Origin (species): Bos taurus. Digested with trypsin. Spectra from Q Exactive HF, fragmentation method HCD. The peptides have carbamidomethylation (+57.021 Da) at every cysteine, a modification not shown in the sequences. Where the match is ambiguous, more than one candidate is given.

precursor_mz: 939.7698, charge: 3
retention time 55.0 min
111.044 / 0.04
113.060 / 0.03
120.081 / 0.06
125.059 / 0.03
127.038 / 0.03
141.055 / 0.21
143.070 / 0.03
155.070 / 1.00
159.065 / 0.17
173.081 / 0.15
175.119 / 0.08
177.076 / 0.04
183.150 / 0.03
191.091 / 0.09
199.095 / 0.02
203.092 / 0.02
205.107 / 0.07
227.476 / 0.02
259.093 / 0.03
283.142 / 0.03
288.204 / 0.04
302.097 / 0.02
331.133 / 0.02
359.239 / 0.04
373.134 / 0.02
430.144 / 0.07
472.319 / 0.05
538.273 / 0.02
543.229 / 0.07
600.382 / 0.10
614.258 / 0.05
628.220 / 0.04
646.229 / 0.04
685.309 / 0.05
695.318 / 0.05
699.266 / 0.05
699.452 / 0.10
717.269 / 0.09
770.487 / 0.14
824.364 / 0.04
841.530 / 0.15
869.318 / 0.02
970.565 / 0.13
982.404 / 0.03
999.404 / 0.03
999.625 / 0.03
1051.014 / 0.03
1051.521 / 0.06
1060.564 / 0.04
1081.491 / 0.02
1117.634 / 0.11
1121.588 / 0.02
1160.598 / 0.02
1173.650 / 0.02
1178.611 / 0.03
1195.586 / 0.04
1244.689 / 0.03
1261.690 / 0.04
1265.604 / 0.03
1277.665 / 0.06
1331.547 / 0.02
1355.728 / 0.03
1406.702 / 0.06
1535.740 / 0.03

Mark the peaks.
  120.081 F immonium
  175.119 y1
  283.142 int PAGG
  288.204 y2
  302.097 int GED
  359.239 y3
  373.134 int DGEA
  472.319 y4
  600.382 y5
  628.220 b7-H2O
  646.229 b7
  699.266 b8-H2O
  699.452 y6
  717.269 b8
  770.487 y7
  841.530 y8
  970.565 y9
  999.404 b12
  1051.014 y19(2+)
  1051.521 y19(2+)+i
  1117.634 y10
  1277.665 y11
  1406.702 y12
  1535.740 y13

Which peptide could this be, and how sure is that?
ASGEDGEAPAGGPWEECFEAAVQLALR, probability 0.99

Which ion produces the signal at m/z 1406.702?
m/z 1406.702 corresponds to y12, i.e. the last 12 residues (ECFEAAVQLALR), charge 1+.